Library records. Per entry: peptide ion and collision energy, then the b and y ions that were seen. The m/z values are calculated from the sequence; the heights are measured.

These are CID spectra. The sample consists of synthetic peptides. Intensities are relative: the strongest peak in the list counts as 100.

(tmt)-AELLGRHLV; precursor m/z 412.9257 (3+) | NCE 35
231.170 4 y2
291.180 2 y5++
347.722 4 y6++
404.264 7 y7++
430.250 11 b2
435.274 8 b6++
503.803 100 b7++
543.334 20 b3
560.345 20 b8++
581.352 18 y5
656.418 1 b4
694.436 3 y6

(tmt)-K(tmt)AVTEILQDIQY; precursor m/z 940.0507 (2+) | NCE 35
550.858 10 b6++
587.428 2 b1
607.400 11 b7++
658.465 2 b2
671.429 16 b8++
728.942 100 b9++
757.534 3 b3
785.484 33 b10++
849.514 47 b11++
858.581 3 b4
987.624 6 b5
1100.708 11 b6
1213.792 11 b7
1341.851 5 b8
1456.878 5 b9
1569.962 7 b10

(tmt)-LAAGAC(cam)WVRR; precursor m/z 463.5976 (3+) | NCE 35
175.119 18 y1
215.648 1 y3++
308.688 7 y4++
331.220 3 y2
343.254 6 b1
388.703 7 y5++
414.291 13 b2
424.221 3 y6++
430.288 6 y3
452.732 3 y7++
485.328 9 b3
488.251 4 y8++
523.769 19 y9++
542.350 33 b4
607.837 60 b9++
613.387 31 b5
616.368 100 y4
773.418 14 b6
959.497 3 b7
1058.565 2 b8

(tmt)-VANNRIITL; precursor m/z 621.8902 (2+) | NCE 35
233.150 15 y2
329.239 38 b1
346.234 2 y3
392.735 86 b5++
400.276 18 b2
422.256 2 y7++
449.277 35 b6++
457.775 2 y8++
505.819 98 b7++
514.319 22 b3
556.343 100 b8++
615.419 6 y5
628.362 7 b4
729.462 10 y6
784.463 5 b5
843.505 18 y7
897.547 10 b6
914.542 88 y8
1010.631 14 b7

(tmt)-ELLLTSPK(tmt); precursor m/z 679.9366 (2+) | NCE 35
331.208 10 y4++
359.213 36 b1
376.276 21 y1
444.292 8 y6++
472.297 55 b2
473.328 100 y2
560.361 40 y3
585.381 89 b3
661.408 73 y4
698.465 55 b4
774.492 61 y5
799.513 36 b5
886.545 28 b6
887.576 42 y6
983.597 1 b7
1000.660 25 y7

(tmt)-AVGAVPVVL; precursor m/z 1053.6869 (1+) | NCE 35
301.207 1 b1
400.276 7 b2
427.292 2 y4
457.297 15 b3
528.334 39 b4
627.403 100 b5
724.456 1 b6
753.487 1 y8
823.524 18 b7
922.592 37 b8

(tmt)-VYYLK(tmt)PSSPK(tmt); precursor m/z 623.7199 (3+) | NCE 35
329.239 12 b1
376.276 4 y1
473.328 22 y2
492.302 7 b2
551.355 10 y6++
560.361 5 y3
563.357 100 b5++
607.897 11 y7++
611.884 3 b6++
647.393 3 y4
655.365 15 b3
689.429 18 y8++
698.916 14 b8++
744.445 62 y5
747.442 1 b9++
768.449 9 b4
770.961 53 y9++
1101.703 1 y6
1125.707 3 b5

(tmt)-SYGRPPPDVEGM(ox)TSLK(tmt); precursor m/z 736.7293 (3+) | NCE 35
376.276 50 y1
576.392 50 y3
664.346 50 b10++
677.440 50 y4
693.388 50 b4
709.874 50 y11++
1109.607 100 y8

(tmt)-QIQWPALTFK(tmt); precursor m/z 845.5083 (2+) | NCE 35
358.229 20 b1
376.276 9 y1
471.313 15 b2
523.344 10 y2
599.371 52 b3
624.392 16 y3
737.476 8 y4
785.451 49 b4
808.513 6 y5
882.503 2 b5
905.566 100 y6
953.541 7 b6
1066.625 11 b7
1091.645 34 y7
1167.672 6 b8
1219.704 18 y8
1314.741 2 b9
1332.788 16 y9

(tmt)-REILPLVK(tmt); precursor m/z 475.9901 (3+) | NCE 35
188.642 2 y1++
193.639 4 b1++
238.176 2 y2++
258.161 35 b2++
294.718 1 y3++
314.703 39 b3++
343.244 64 y4++
371.245 98 b4++
376.276 87 y1
386.271 4 b1
399.786 5 y5++
419.771 100 b5++
456.328 2 y6++
515.314 3 b2
525.847 29 b7++
588.428 45 y3
628.398 14 b3
685.481 89 y4
741.482 49 b4
798.565 4 y5
911.649 4 y6
951.619 7 b6
1050.687 2 b7

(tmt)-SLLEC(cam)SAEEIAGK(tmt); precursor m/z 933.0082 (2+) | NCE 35
317.202 23 b1
376.276 21 y1
430.286 56 b2
433.297 69 y2
504.334 85 y3
543.370 67 b3
617.418 65 y4
672.413 100 b4
746.461 57 y5
774.911 1 y12++
832.444 43 b5
875.504 39 y6
919.476 29 b6
946.541 30 y7
990.513 32 b7
1033.573 50 y8
1119.555 51 b8
1193.603 99 y9
1248.598 80 b9
1322.646 64 y10
1361.682 60 b10
1432.719 49 b11
1435.730 45 y11
1489.741 12 b12
1548.814 15 y12